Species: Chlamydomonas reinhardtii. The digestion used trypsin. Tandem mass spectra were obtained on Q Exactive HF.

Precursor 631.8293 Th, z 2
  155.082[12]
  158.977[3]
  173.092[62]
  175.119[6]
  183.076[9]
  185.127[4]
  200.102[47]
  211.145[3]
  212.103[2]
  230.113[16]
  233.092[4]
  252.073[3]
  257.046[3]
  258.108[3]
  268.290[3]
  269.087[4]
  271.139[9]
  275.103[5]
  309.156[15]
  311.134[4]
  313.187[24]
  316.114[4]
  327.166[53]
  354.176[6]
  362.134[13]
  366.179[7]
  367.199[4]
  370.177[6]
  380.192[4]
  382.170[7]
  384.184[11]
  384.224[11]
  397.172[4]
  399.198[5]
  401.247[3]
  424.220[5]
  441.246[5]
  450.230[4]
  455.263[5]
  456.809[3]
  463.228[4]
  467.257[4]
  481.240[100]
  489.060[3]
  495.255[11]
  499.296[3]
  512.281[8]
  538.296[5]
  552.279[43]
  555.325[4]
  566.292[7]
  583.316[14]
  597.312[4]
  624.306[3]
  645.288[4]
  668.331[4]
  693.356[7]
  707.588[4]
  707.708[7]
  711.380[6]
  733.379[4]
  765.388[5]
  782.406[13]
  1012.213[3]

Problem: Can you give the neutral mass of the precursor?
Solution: The m/z less the proton mass (1.00728), all multiplied by 2, is 1261.644 Da.

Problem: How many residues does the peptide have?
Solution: 14 residues.

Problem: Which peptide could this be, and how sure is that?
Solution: AQLAQAQAPGPGPG
Probability correct: 0.99

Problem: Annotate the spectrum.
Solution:
m/z 481.240: y6
m/z 173.092: y2
m/z 327.166: y4
m/z 200.102: b2
m/z 552.279: y7
m/z 313.187: b3
m/z 230.113: y3
m/z 309.156: y4-H2O
m/z 583.316: b6
m/z 782.406: b8
m/z 155.082: y2-H2O
m/z 384.224: b4
m/z 384.184: y5
m/z 495.255: b5-NH3
m/z 271.139: internal AQA
m/z 183.076: b2-NH3
m/z 512.281: b5
m/z 566.292: b6-NH3
m/z 693.356: b7-H2O
m/z 711.380: b7
m/z 354.176: internal QAPG
m/z 765.388: b8-NH3
m/z 399.198: internal AQAQ
m/z 441.246: internal QLAQ
m/z 555.325: a6
m/z 185.127: internal LA
m/z 367.199: b4-NH3
m/z 212.103: y3-H2O

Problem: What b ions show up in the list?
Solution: b2, b3, b4, b5, b6, b7 and b8.

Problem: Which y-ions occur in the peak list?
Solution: y2, y3, y4, y5, y6 and y7.

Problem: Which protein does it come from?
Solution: Uncharacterized protein (CHLRE_14g613250v5, A0A2K3CXH9), residues 2894 to 2907.

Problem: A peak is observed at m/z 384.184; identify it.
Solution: The ion at m/z 384.184 is y5, corresponding to the last 5 residues (GPGPG), charge 1+.